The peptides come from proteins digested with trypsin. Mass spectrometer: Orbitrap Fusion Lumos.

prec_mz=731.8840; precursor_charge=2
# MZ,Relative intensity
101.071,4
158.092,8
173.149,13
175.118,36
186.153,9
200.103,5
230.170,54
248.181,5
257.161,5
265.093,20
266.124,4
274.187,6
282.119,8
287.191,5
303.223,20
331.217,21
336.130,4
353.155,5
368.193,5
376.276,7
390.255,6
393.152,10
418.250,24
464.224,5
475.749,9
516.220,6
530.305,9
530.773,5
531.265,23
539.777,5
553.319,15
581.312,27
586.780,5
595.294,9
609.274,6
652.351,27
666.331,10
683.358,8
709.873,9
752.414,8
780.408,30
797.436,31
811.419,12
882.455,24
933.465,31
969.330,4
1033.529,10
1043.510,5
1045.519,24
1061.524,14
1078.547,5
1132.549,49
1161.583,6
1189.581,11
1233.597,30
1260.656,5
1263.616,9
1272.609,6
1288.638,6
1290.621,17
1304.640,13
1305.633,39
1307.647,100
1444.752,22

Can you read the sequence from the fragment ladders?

The precursor, m/z 731.8840 with charge state 2+, has neutral mass 1461.753 Da.

y series, C-terminal end first, starting from the mass of water plus a proton (19.018):
y1 175.118: +156.100 = R
y2 274.187: +99.069 = V
y4 530.305: +256.118 = perhaps Q + Q
y5 683.358: +153.053 = H(+15.99)
y6 811.419: +128.061 = Q
y7 882.455: +71.036 = A
y8 1045.519: +163.064 = Y
y9 1132.549: +87.030 = S
From the final y ion to the full peptide (MH+): 330.21 = T with the terminal +229.16

b series, reading in from the N-terminus, initial value a proton (1.007):
b1 331.217: +330.210 = T with the terminal +229.16
b2 418.250: +87.033 = S
b3 581.312: +163.062 = Y
b4 652.351: +71.039 = A
b5 780.408: +128.057 = Q
b6 933.465: +153.057 = H(+15.99)
b7 1061.524: +128.059 = Q
b8 1189.581: +128.057 = Q
b9 1288.638: +99.057 = V
Delta mass, final b ion to full peptide (MH+ minus water): 156.11 = R

The peptide matched here is [+229.1629]-TSYAQH[+15.9949]QQVR; its mass is calculated as 1461.753 Da.

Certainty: 0.90
Peak annotations: 175.12 (y1); 274.19 (y2); 530.31 (y4); 683.36 (y5); 811.42 (y6); 882.46 (y7); 1045.52 (y8); 1132.55 (y9); 331.22 (b1); 418.25 (b2); 581.31 (b3); 652.35 (b4); 780.41 (b5); 933.47 (b6); 1061.52 (b7); 531.27 (b7++); 1189.58 (b8); 595.29 (b8++); 1288.64 (b9); 158.09 (y1-NH3); 257.16 (y2-NH3); 666.33 (y5-NH3); 1043.51 (b7-H2O); 586.78 (b8-NH3++); 303.22 (a1); 390.26 (a2); 553.32 (a3); 752.41 (a5); 1033.53 (a7); 1161.58 (a8); 1260.66 (a9); 200.10 (AQ internal); 282.12 (QH[+15.9949] internal); 353.16 (AQH[+15.9949] internal); 516.22 (YAQH[+15.9949] internal); 101.07 (imm(Q)); 230.17 (tag ion)